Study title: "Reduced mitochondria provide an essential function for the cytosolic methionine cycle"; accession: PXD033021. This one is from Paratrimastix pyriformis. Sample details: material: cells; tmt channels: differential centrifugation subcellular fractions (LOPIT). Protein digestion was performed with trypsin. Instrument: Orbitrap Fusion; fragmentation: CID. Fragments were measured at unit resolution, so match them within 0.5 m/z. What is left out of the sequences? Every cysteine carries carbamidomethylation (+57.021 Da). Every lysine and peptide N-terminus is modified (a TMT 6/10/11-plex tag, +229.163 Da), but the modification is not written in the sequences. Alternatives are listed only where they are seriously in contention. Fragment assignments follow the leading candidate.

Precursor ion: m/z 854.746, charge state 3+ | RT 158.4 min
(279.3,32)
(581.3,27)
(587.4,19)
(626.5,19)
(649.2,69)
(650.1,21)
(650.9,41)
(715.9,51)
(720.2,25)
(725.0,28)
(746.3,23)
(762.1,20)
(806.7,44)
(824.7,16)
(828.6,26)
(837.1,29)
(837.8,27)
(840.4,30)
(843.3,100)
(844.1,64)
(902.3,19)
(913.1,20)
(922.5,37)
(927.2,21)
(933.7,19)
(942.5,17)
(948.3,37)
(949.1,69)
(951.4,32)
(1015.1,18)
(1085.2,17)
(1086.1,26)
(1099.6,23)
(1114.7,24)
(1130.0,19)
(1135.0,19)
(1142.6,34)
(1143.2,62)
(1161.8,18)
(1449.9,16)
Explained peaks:
y2 +PY 279.3
y5 +PWS 649.2
y6 +A 720.2
y9 +SGS 951.4
b3 +MII 587.4
b6 +ANA 843.3
b9 +TGC 1161.8
b9^2+ 581.3
b12^2+ +SSI 725.0
b13^2+ +Y 806.7
b20^2+ 1142.6
b12-H2O^2+ 715.9
b16-H2O^2+ 913.1
b17-H2O^2+ 948.3
y5 isotope 650.1
Rank 1: MIIANATGCSSIYSGSAPWSPY
Posterior probability: 0.90
PTMs: only the fixed ones; Formula: C111[13C]4H173N26[15N]O35S2; Calculated monoisotopic mass: 2561.2133 Da; Matched intensity: 44%; Bond coverage: 8 of 21; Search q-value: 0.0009; Observed mass: 2561.216 Da; Cleavage: one end was not made by the enzyme; Order not shown by the fragments: M1-I3, A4-A6, T7-C9, S10-I12, S14-S16, P18-S20, P21-Y22